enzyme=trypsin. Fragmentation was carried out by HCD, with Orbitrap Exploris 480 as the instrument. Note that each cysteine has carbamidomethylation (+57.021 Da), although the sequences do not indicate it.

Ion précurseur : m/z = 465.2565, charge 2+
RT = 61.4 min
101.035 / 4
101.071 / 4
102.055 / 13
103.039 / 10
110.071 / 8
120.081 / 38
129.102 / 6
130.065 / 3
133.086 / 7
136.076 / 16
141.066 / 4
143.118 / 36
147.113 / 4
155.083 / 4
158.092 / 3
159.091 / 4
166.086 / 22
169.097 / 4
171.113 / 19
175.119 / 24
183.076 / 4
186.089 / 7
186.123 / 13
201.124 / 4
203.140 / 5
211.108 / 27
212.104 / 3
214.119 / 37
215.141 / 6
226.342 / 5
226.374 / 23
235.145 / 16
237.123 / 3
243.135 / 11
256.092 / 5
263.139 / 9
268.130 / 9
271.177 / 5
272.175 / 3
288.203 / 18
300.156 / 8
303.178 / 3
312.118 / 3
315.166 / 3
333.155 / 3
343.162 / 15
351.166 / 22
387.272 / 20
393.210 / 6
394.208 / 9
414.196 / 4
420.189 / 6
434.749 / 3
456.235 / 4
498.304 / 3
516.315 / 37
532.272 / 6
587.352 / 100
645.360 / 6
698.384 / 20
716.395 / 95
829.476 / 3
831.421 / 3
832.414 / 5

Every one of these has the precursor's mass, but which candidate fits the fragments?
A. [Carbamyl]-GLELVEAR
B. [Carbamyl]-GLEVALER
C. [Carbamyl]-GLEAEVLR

Chosen: C ([Carbamyl]-GLEAEVLR). Matches among the b and y ions: 7 for A, 7 for B and 11 for C.

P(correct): 0.85
Assigned peaks: b1+ at 101.035 | immonium E at 102.055 | y1-NH3+ at 158.092 | y1+ at 175.119 | a2+ at 186.123 | b2+ at 214.119 | internal-LE-CO at 215.141 | internal-LE at 243.135 | y2-NH3+ at 271.177 | y2+ at 288.203 | internal-AEV at 300.156 | a3+ at 315.166 | b3+ at 343.162 | y3+ at 387.272 | b4+ at 414.196 | y4-H2O+ at 498.304 | y4+ at 516.315 | y5+ at 587.352 | y6-H2O+ at 698.384 | y6+ at 716.395 | y7+ at 829.476